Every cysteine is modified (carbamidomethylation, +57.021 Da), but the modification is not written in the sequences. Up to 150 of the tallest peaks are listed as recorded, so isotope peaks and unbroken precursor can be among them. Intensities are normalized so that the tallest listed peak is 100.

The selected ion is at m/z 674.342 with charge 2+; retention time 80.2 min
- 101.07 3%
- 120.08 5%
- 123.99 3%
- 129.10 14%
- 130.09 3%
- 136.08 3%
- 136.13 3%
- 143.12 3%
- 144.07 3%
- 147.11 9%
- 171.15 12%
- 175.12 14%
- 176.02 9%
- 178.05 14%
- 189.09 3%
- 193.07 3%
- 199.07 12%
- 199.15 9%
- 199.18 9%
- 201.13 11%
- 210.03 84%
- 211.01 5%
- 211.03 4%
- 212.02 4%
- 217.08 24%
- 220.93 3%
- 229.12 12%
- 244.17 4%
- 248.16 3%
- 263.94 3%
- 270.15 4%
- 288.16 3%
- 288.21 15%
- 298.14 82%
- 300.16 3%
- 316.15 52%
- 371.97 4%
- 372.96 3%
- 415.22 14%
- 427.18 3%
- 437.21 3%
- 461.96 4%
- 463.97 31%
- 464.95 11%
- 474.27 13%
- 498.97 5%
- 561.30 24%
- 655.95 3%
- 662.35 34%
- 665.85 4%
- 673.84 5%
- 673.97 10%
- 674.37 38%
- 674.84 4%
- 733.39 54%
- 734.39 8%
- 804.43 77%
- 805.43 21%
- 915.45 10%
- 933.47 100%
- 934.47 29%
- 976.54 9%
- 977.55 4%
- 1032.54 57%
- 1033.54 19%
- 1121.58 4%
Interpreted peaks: y1 (175.12); y2 (288.21); y4 (474.27); y5 (561.30); y6 (662.35); y7 (733.39); y8 (804.43); y9 (933.47); y10 (1032.54); b2 (217.08); b3 (316.15); b4 (415.22); b2-H2O (199.07); b3-H2O (298.14); a2 (189.09); a3 (288.16); internal-VV-CO (171.15); internal-VV (199.15); internal-TV (201.13); internal-VE (229.12); internal-VEA (300.16); y7 13C (734.39); y8 13C (805.43); y9 13C (934.47); y10 13C (1033.54)
Possible peptides:
  DTVVEAATSGELR [99%]
Modifications: none; Elemental formula: C55H94N16O23; Order taken from the database: D1-T2, G10-E11

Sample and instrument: Digestion was done with trypsin. Instrument of acquisition: Q Exactive.